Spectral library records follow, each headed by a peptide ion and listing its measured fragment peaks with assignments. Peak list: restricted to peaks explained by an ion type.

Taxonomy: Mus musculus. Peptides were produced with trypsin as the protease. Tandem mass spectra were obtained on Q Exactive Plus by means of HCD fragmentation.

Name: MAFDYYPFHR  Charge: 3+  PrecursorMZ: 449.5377
120.081 = 100% <imm. F>
136.075 = 88% <imm. Y>
556.296 = 52% <y4>
104.053 = 34% <imm. M>
110.071 = 22% <imm. H>
175.118 = 19% <y1>
175.089 = 19% <a2>
997.442 = 13% <y7>
334.138 = 8% <internal AFD>
882.421 = 7% <y6>
203.084 = 6% <b2>
719.358 = 5% <y5>
459.245 = 5% <y3>
295.151 = 5% <y2-NH3>
How sure: almost certain